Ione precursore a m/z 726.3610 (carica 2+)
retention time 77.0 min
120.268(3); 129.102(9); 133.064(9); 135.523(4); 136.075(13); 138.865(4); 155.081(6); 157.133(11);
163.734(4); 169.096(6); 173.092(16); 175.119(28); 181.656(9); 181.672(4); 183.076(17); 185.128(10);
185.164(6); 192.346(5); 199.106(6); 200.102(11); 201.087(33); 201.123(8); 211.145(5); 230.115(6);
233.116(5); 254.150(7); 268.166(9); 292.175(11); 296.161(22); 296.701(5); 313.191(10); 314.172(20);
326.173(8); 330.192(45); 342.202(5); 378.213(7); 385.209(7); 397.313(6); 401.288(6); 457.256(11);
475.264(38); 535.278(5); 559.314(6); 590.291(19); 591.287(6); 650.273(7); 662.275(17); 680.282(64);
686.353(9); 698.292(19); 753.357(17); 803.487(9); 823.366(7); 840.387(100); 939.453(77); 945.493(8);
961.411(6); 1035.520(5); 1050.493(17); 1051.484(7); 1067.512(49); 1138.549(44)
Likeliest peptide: EALAQVSYDNSVR
Estimated confidence: 99%
Not ruled out: none found
Formula: C61H98N18O23 | Precursor error: +1.5 ppm | Backbone bonds with an ion: 9 of 12
Fragment matches:
y7	840.387
y8	939.453
y9	1067.512
y10	1138.549
y4	475.264
b2	201.087
y1	175.119
b3-18	296.161
b3	314.172
y5	590.291
y9-17	1050.493
b2-18	183.076
y6	753.357
a2	173.092
immonium Y	136.075
AL-28 internal	157.133
y4-18	457.256
AQ internal	200.102
AL internal	185.128
b4	385.209
y7-17	823.366

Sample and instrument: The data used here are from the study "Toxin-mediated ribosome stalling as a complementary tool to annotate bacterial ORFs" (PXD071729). This one is from Mycobacterium tuberculosis H37Rv. The proteins were cleaved with trypsin. Note that the instrument was Orbitrap Eclipse.